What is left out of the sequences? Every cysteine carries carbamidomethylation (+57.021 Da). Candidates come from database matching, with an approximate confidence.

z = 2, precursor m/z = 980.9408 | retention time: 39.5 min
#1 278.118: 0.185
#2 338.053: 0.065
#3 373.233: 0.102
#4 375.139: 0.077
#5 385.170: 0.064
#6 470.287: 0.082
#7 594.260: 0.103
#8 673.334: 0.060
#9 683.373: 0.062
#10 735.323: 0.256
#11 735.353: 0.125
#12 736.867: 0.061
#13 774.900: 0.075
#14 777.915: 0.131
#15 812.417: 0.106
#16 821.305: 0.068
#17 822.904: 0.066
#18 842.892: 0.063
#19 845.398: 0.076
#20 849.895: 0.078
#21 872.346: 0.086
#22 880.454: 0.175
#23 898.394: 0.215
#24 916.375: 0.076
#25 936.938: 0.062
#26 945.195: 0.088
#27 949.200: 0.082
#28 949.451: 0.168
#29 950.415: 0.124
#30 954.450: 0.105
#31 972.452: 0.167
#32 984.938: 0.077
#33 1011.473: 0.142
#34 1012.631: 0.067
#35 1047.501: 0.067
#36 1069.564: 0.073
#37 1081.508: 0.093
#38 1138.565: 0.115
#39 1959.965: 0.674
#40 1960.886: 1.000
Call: YNMNANEILYCTGGQGR (prob. 0.90)
Mods: only the fixed ones; Calculated monoisotopic mass: 1959.8567 Da; Mass error: +5.3 ppm; Bond coverage: 4 of 16; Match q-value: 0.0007; Neutral mass: 1959.867 Da
Peak annotations:
278.12  b(2)
735.32  y(7)
898.39  y(8)
950.42  b(8)
972.45  precursor-NH3^2
1011.47  y(9)
1960.89  precursor

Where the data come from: The sample was prepared from Arabidopsis thaliana. The digestion used trypsin. Tandem mass spectra were obtained on timsTOF Pro by means of CID fragmentation.